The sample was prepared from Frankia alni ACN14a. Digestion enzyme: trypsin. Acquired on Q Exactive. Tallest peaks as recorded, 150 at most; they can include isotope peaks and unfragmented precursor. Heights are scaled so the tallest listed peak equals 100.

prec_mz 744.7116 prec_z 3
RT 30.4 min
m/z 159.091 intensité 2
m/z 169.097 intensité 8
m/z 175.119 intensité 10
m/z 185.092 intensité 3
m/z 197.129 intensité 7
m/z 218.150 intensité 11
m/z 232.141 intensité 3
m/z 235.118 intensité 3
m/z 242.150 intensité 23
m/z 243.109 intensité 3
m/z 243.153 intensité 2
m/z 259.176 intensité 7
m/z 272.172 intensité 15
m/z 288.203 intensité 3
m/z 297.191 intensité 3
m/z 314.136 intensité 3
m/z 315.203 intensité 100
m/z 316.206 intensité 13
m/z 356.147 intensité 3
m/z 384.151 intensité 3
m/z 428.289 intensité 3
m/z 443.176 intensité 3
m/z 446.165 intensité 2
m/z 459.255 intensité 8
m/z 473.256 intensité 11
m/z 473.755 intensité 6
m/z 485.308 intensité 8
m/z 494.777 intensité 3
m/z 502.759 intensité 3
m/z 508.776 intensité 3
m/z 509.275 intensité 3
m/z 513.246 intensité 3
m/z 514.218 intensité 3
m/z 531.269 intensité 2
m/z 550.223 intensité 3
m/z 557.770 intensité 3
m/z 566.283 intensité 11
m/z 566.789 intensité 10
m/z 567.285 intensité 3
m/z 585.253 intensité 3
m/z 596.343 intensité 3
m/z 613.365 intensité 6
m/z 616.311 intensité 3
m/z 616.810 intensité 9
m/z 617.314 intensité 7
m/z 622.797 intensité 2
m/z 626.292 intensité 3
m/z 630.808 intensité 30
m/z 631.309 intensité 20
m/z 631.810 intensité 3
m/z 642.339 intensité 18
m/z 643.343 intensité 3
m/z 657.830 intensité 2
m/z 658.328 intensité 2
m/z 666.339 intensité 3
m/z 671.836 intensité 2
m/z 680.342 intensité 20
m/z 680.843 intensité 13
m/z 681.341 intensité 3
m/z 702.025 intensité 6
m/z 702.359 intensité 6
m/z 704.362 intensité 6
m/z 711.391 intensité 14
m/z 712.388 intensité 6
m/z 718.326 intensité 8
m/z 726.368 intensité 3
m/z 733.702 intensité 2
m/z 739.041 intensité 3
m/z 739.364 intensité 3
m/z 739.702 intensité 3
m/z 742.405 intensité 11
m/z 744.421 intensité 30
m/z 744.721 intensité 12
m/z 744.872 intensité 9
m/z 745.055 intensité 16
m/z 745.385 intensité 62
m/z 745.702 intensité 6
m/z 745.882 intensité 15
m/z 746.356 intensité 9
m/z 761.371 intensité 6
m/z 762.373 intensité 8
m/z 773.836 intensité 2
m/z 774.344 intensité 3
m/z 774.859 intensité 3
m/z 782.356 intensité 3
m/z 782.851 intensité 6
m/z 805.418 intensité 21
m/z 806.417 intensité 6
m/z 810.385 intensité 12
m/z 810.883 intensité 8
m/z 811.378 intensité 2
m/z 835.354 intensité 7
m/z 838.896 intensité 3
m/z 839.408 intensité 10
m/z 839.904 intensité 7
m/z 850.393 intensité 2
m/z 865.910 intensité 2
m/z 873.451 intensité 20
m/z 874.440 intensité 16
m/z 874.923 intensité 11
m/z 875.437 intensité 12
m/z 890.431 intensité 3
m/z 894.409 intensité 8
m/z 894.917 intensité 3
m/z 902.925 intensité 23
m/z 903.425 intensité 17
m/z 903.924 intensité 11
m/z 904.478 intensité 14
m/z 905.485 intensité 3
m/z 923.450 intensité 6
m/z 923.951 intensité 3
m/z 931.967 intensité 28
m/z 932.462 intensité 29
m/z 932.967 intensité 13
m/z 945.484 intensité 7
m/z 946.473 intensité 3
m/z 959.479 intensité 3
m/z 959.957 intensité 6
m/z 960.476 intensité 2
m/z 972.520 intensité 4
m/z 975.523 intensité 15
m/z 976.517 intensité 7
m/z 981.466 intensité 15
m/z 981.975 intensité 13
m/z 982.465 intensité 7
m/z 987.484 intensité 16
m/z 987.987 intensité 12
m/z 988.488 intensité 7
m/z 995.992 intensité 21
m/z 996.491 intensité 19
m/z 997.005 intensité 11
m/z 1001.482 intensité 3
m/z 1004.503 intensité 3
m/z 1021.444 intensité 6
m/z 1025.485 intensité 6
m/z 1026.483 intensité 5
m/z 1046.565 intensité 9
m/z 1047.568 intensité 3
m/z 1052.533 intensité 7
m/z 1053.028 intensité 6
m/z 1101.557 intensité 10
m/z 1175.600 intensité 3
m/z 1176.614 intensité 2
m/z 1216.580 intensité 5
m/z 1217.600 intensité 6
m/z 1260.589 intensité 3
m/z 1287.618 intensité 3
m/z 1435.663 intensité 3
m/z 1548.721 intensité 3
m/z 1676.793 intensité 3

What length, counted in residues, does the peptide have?
Length: 21 residues.

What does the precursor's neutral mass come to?
Neutral mass: 2231.113 Da; formula: (m/z − 1.00728) × 3.

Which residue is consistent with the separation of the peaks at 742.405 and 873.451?
The match is methionine (M): gap 131.046, residue mass 131.040.

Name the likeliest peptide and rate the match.
- GALQNARPHADEVMEQGLPAK [0.99]

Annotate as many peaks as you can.
218.150 -> y2; 315.203 -> y3; 428.289 -> y4; 485.308 -> y5; 613.365 -> y6; 742.405 -> y7; 873.451 -> y8; 972.520 -> y9; 1101.557 -> y10; 1216.580 -> y11; 1287.618 -> y12; 761.371 -> y14++; 931.967 -> y17++; 995.992 -> y18++; 1052.533 -> y19++; 702.025 -> y19+++; 242.150 -> b3; 711.391 -> b7; 473.256 -> b9++; 508.776 -> b10++; 566.283 -> b11++; 1260.589 -> b12; 630.808 -> b12++; 680.342 -> b13++; 810.385 -> b15++; 902.925 -> b17++; 959.479 -> b18++; 297.191 -> y3-H2O; 596.343 -> y6-NH3; 923.450 -> y17-NH3++; 987.484 -> y18-NH3++; 557.770 -> b11-NH3++; 671.836 -> b13-NH3++; 865.910 -> b16-NH3++; 894.409 -> b17-NH3++; 739.041 -> precursor-NH3+++; 169.097 -> int PA; 235.118 -> int PH; 243.109 -> int QN; 550.223 -> int PHADE; 243.153 -> b3 M+1; 316.206 -> y3 M+1; 473.755 -> b9++ M+1; 509.275 -> b10++ M+1; 566.789 -> b11++ M+1; 631.309 -> b12++ M+1; 631.810 -> b12++ M+2; 680.843 -> b13++ M+1; 681.341 -> b13++ M+2; 702.359 -> y19+++ M+1; 712.388 -> b7 M+1; 810.883 -> b15++ M+1; 811.378 -> b15++ M+2; 894.917 -> b17-NH3++ M+1; 903.425 -> b17++ M+1; 903.924 -> b17++ M+2; 923.951 -> y17-NH3++ M+1; 932.462 -> y17++ M+1; 932.967 -> y17++ M+2; 987.987 -> y18-NH3++ M+1; 988.488 -> y18-NH3++ M+2; 996.491 -> y18++ M+1; 1053.028 -> y19++ M+1
Apparently also in the isolation window: SPEEAAVTAVNTSGR (2+), giving 175.119 -> y1; 185.092 -> b2; 232.141 -> y2; 314.136 -> b3; 443.176 -> b4; 514.218 -> b5; 585.253 -> b6; 805.418 -> y8; 975.523 -> y10; 1046.565 -> y11; 1175.600 -> y12